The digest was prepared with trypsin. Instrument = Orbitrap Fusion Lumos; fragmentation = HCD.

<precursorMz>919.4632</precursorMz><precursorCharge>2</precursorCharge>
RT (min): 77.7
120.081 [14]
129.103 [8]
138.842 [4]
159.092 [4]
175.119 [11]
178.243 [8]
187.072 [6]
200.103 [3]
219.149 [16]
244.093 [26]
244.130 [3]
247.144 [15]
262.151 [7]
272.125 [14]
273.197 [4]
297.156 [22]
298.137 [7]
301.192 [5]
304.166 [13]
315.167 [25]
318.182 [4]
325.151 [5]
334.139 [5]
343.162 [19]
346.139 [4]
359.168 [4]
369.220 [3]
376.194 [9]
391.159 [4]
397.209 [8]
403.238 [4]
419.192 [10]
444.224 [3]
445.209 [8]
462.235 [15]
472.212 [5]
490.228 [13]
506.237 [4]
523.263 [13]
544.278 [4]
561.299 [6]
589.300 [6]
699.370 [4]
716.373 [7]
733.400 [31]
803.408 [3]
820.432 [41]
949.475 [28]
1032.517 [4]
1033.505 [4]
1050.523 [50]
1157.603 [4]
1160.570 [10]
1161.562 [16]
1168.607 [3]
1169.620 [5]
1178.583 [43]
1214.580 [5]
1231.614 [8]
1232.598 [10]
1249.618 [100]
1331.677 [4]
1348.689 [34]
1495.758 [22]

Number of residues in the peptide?
Number of residues: 17.

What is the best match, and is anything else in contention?
- ADGVFVAQTESPIFNSR	0.99

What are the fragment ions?
imm. F at 120.081, y1 at 175.119, b2 at 187.072, internal AQ at 200.103, internal VF-CO at 219.149, b3 at 244.093, internal VF at 247.144, y2 at 262.151, internal DGV at 272.125, internal GVF at 304.166, a4 at 315.167, internal FVA at 318.182, b4-H2O at 325.151, b4 at 343.162, y3-NH3 at 359.168, y3 at 376.194, internal GVFV at 403.238, internal DGVF at 419.192, a5 at 462.235, b5 at 490.228, y4-NH3 at 506.237, y4 at 523.263, b6 at 589.300, y6-NH3 at 716.373, y6 at 733.400, y7-NH3 at 803.408, y7 at 820.432, y8 at 949.475, y9-H2O at 1032.517, y9-NH3 at 1033.505, y9 at 1050.523, y10-H2O at 1160.570, y10-NH3 at 1161.562, y10 at 1178.583, y11-H2O at 1231.614, y11-NH3 at 1232.598, y11 at 1249.618, y12 at 1348.689, y13 at 1495.758

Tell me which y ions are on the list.
y1, y2, y3, y4, y6, y7, y8, y9, y10, y11, y12 and y13.

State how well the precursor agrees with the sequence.
m/z calculated: 919.4576. Resulting error: +6.1 ppm.

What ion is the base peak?
For m/z 1249.618, the assignment is y11: the last 11 residues (AQTESPIFNSR), charge 1+.